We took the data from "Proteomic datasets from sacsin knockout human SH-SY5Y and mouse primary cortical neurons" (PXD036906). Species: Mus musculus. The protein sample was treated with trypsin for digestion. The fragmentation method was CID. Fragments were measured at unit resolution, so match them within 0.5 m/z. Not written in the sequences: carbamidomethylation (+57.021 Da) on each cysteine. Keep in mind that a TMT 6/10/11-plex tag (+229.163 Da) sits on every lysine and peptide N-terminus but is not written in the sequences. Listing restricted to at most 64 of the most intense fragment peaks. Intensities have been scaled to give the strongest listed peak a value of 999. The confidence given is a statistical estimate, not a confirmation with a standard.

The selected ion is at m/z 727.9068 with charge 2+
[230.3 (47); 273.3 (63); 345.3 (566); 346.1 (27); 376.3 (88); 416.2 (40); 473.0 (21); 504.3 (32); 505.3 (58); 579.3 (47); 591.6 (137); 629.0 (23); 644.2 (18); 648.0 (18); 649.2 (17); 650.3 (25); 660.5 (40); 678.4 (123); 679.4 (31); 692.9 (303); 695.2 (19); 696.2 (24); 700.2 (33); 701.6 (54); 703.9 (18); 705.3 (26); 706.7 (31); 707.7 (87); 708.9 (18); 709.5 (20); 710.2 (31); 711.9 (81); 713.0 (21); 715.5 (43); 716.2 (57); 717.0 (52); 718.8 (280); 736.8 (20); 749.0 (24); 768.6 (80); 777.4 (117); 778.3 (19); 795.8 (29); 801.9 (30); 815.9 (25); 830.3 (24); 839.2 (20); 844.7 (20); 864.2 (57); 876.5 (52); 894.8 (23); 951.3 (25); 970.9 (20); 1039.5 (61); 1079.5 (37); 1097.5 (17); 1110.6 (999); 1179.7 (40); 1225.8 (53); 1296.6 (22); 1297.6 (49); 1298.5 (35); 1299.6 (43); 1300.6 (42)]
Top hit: N[+0.9840]AYVWSQK [confident]
Elemental formula: C62[13C]8H105N13[15N]2O18
Monoisotopic mass: 1453.7971 Da
Error: +1.3 ppm
Intensity explained: 58%
Precursor neutral mass: 1453.799 Da
Residues whose order the peaks leave open: none
Fragment annotation: b1+ = 345.3 | y1+ = 376.3 | b2+ = 416.2 | y2+ = 504.3 | b3+ = 579.3 | y3+ = 591.6 | b4-H2O+ = 660.5 | b4+ = 678.4 | b4+ M+1 = 679.4 | prec-H2O++ = 718.8 | y4+ = 777.4 | y4+ M+1 = 778.3 | y5+ = 876.5 | y6+ = 1039.5 | b7+ = 1079.5 | y7+ = 1110.6